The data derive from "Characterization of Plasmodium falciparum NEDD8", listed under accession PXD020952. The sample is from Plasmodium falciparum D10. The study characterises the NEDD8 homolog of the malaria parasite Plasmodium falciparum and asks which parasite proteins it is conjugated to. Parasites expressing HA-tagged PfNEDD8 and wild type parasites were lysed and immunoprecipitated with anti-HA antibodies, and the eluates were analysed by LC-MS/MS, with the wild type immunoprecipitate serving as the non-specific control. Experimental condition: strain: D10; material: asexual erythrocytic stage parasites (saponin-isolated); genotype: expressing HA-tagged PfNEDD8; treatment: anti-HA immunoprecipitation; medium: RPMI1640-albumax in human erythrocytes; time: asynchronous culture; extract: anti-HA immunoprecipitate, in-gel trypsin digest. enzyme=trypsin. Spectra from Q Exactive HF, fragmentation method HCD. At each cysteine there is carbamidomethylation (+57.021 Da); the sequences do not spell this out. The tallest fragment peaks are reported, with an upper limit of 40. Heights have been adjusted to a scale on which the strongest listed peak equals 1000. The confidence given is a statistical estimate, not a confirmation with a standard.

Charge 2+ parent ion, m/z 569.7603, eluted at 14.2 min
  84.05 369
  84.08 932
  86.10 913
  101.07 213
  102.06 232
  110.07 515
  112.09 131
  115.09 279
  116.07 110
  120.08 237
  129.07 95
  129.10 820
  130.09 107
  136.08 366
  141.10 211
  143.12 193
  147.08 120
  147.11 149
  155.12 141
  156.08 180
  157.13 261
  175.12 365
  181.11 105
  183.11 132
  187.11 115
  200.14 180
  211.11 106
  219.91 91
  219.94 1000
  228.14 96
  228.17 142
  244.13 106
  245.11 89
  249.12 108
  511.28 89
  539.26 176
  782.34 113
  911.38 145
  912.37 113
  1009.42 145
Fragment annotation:
  175.12 y1+ +R
  539.26 y4+ +NSY
  782.34 y6+ +QD
  911.38 y7+ +E
  228.14 b2+ +LN
  211.11 b2-NH3+
  200.14 a2+
  84.05 immonium E-H2O
  86.10 immonium L/I
  101.07 immonium Q
  102.06 immonium E
  112.09 immonium R-NH3
  136.08 immonium Y
Best candidate: LNEQDNSYR
Confidence in the match: 0.95
Mods: none | Molecular formula: C46H71N15O19 | Source protein: WD repeat-containing protein, putative (PF3D7_0321800, O97292) | Position in protein: 808-816 | Residues the ladder does not order: L1-N2, Q4-D5, N6-Y8